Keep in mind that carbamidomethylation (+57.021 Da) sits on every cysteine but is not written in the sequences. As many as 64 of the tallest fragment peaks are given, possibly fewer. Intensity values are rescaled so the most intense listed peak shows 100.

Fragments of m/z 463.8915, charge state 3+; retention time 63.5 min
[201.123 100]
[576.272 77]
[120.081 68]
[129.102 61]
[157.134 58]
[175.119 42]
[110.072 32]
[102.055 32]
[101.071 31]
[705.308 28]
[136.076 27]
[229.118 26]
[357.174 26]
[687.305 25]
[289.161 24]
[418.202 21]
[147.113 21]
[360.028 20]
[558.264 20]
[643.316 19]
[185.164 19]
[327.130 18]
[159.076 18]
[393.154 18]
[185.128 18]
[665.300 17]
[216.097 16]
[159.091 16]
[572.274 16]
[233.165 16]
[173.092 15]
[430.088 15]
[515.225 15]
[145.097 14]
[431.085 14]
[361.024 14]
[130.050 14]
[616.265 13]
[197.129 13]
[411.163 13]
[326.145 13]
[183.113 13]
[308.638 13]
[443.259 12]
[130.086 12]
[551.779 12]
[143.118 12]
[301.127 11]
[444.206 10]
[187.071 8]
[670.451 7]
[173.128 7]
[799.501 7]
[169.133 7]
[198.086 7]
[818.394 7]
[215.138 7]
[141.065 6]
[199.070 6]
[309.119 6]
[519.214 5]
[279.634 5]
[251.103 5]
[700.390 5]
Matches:
#1 DLQSQLEGTENR	high
Molecular formula: C55H92N18O24 | Calculated mass: 1388.6532 Da | Explained intensity: 38% | Cleavages seen: 9 of 11 | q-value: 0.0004 | Order not shown by the fragments: D1-L2, G8-T9
Peak annotations: 175.12 (y1+), 289.16 (y2+), 418.20 (y3+), 576.27 (y5+), 705.31 (y6+), 818.39 (y7+), 229.12 (b2+), 357.17 (b3+), 444.21 (b4+), 572.27 (b5+), 558.26 (y5-H2O+), 279.63 (y5-H2O++), 687.31 (y6-H2O+), 201.12 (a2+), 101.07 (imm(Q)), 102.06 (imm(E))

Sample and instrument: Enzyme: trypsin. Peptides were fragmented with HCD and the spectra were recorded on Q Exactive HF.